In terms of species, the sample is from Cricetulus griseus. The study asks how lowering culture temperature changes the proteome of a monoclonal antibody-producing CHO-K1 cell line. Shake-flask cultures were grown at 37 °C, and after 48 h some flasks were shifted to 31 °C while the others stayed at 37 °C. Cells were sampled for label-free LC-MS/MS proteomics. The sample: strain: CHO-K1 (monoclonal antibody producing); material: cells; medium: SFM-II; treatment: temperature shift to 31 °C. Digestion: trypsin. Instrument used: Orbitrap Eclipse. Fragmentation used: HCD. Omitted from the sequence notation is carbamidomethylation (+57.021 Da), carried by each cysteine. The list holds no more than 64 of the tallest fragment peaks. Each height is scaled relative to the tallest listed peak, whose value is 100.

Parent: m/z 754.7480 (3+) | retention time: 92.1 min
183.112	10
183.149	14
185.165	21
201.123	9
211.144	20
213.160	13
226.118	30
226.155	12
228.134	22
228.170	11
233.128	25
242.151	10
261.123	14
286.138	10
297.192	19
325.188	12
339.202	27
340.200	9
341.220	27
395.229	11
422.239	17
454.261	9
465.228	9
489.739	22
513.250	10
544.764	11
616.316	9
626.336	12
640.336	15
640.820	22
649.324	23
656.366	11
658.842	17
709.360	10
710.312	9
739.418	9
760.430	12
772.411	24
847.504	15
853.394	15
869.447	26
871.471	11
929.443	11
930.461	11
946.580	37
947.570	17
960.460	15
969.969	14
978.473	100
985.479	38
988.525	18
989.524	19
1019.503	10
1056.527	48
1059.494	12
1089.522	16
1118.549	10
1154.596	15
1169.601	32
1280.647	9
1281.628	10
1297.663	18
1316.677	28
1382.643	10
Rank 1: VKTPVPPAGVPLQPEDLEFTK
How sure: fairly confident, 90%
Modifications: none
Formula: C105H168N24O31
Error: -3.8 ppm
Explained intensity: 40%
Protein: Cytochrome b-c1 complex subunit 2, mitochondrial (LOC100750822, G3IGA2)
Protein's organism: Cricetulus griseus
Order not shown by the fragments: V1-K2, T3-V5, A8-G9, P11-Q13, P14-E18, F19-K21
Peak assignments:
  978.47 y8
  946.58 b10
  226.12 internal PAG
  1316.68 y11
  339.20 internal PLQ
  869.45 y16²⁺
  772.41 y14²⁺
  228.13 internal AGV
  489.74 y8²⁺
  211.14 b2-NH3
  658.84 y11²⁺
  422.24 internal PPAGV
  1089.52 y9-NH3
  960.46 y8-H2O
  847.50 b9
  325.19 internal PAGV
  544.76 y9-H2O²⁺
  228.17 b2
  395.23 y3
Probable co-eluting peptide: LVQLADMLLNHSR/2 at m/z 755.41, with b2 213.16, b3 341.22, y4 513.25, y5 626.34, y6 739.42, y9 1056.53, y11 1297.66